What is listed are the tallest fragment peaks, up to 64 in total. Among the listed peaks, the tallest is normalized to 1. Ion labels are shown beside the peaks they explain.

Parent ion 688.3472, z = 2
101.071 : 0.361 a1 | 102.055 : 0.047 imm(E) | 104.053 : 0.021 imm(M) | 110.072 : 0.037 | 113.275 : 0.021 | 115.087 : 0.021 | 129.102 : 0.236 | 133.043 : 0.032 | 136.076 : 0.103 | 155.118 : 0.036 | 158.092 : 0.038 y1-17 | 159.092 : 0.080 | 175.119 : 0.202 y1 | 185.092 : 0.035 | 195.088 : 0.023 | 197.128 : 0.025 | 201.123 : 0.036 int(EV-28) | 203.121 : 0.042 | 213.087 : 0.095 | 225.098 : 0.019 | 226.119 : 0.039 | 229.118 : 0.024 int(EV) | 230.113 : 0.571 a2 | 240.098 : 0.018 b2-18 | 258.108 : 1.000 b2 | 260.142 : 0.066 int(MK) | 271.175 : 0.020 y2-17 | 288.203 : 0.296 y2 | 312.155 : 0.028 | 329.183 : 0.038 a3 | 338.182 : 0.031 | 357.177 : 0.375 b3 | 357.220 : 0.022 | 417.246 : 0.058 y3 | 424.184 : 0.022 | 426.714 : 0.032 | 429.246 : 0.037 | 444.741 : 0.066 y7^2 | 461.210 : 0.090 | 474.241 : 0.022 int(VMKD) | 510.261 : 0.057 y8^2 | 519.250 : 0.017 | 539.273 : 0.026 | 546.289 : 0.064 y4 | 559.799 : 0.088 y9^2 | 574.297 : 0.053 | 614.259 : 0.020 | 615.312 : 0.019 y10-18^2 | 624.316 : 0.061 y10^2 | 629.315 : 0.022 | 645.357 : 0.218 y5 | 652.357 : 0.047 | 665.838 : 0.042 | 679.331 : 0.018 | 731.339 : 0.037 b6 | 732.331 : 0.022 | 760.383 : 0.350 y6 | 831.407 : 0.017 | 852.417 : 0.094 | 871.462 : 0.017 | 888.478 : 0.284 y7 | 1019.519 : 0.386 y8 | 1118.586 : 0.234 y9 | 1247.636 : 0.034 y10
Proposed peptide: [Carbamidomethyl]-AEVMKDVEELR
Certainty: 0.85
Modifications: carbamidomethylation on the N-terminus; Chemical formula: C57H98N16O21S; Mass error: -1.1 ppm; Share of listed intensity explained: 77%; Bonds covered: 10 of 10; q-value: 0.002

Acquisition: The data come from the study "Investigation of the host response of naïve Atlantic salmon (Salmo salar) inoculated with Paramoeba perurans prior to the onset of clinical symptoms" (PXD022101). Species of origin: Salmo salar. Sample details: material: blood serum. Proteolysis: trypsin. Mass spectrometer Q Exactive, fragmentation HCD.